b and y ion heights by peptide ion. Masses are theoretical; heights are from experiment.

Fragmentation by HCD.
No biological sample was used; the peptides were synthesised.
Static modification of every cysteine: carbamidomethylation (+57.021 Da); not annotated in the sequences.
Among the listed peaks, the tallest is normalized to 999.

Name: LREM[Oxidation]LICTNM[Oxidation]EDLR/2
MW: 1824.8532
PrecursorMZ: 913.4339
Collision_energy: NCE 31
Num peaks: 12
175.119 114 y(1)+
270.192 33 b(2)+
288.203 999 y(2)+
399.235 21 b(3)+
403.230 48 y(3)+
772.439 34 b(6)+
894.399 27 y(7)+
1054.429 43 y(8)+
1167.513 32 y(9)+
1294.595 35 b(10)+
1423.638 69 b(11)+
1538.665 188 b(12)+

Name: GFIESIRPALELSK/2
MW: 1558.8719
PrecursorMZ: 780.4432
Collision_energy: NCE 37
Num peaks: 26
147.113 377 y(1)+
205.097 257 b(2)+
234.145 715 y(2)+
318.181 156 b(3)+
347.229 208 y(3)+
447.224 41 b(4)+
476.271 66 y(4)+
486.269 31 b(9)++
534.256 38 b(5)+
557.335 42 y(10)++
589.356 26 y(5)+
607.332 27 b(11)++
621.856 40 y(11)++
678.398 67 y(12)++
757.445 119 y(7)+
803.441 202 b(7)+
913.547 83 y(8)+
971.531 79 b(9)+
1026.631 71 y(9)+
1084.615 185 b(10)+
1113.663 220 y(10)+
1213.658 999 b(11)+
1242.705 385 y(11)+
1326.742 110 b(12)+
1355.789 131 y(12)+
1413.774 79 b(13)+

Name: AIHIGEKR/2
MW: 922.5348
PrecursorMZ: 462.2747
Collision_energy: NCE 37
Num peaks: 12
175.119 982 y(1)+
185.128 23 b(2)+
303.214 421 y(2)+
322.187 663 b(3)+
370.214 740 y(6)++
426.756 23 y(7)++
432.257 88 y(3)+
435.271 49 b(4)+
489.278 999 y(4)+
492.293 290 b(5)+
602.362 990 y(5)+
739.421 356 y(6)+

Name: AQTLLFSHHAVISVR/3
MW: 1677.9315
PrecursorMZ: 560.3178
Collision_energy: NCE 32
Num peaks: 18
175.119 110 y(1)+
200.103 612 b(2)+
301.151 184 b(3)+
361.219 80 y(3)+
391.238 202 y(7)++
459.767 362 y(8)++
474.303 196 y(4)+
503.283 236 y(9)++
573.372 239 y(5)+
576.817 575 y(10)++
633.359 961 y(11)++
644.409 514 y(6)+
689.901 539 y(12)++
740.425 999 y(13)++
781.468 572 y(7)+
918.527 229 y(8)+
1005.559 224 y(9)+
1152.627 82 y(10)+

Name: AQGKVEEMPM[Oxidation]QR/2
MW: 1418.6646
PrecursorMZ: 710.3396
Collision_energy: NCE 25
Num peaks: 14
200.103 139 b(2)+
257.124 92 b(3)+
385.219 254 b(4)+
484.288 384 b(5)+
547.266 427 y(4)+
582.281 68 y(9)++
610.792 735 y(10)++
613.330 113 b(6)+
742.373 115 b(7)+
807.349 143 y(6)+
873.413 377 b(8)+
936.391 685 y(7)+
1035.460 999 y(8)+
1220.576 274 y(10)+

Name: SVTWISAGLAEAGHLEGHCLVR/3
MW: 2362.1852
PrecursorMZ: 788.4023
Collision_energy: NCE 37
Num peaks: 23
175.119 868 y(1)+
187.108 999 b(2)+
387.271 117 y(3)+
547.302 130 y(4)+
560.788 181 y(9)++
589.298 164 y(10)++
624.817 175 y(11)++
684.361 166 y(5)+
689.338 119 y(12)++
724.857 502 y(13)++
741.382 861 y(6)+
781.399 117 y(14)++
809.910 763 y(15)++
845.428 503 y(16)++
870.425 923 y(7)+
888.944 928 y(17)++
945.486 544 y(18)++
983.509 729 y(8)+
1120.568 508 y(9)+
1177.589 776 y(10)+
1248.627 621 y(11)+
1377.669 467 y(12)+
1448.706 397 y(13)+

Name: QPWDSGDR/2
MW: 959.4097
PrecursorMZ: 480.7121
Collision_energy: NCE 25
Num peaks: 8
175.119 248 y(1)+
290.146 49 y(2)+
347.167 439 y(3)+
368.156 493 y(6)++
416.683 129 y(7)++
434.199 926 y(4)+
549.226 974 y(5)+
735.306 999 y(6)+

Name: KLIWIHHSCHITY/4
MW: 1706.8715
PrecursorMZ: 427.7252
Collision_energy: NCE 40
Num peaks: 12
182.081 999 y(1)+
242.186 141 b(2)+
283.129 174 y(2)+
339.199 28 b(8)+++
355.270 113 b(3)+
438.229 39 b(10)+++
508.295 44 b(8)++
541.350 71 b(4)+
588.311 77 b(9)++
654.434 62 b(5)+
791.493 55 b(6)+
928.552 37 b(7)+

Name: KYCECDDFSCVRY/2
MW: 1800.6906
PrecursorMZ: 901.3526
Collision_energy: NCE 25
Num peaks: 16
292.166 388 b(2)+
437.251 292 y(3)+
452.196 416 b(3)+
581.239 318 b(4)+
597.281 302 y(4)+
684.313 402 y(5)+
755.773 263 y(11)++
810.816 575 b(12)++
831.382 999 y(6)+
837.305 565 y(12)++
856.296 606 b(6)+
971.323 968 b(7)+
1061.436 509 y(8)+
1221.466 479 y(9)+
1350.509 410 y(10)+
1510.540 502 y(11)+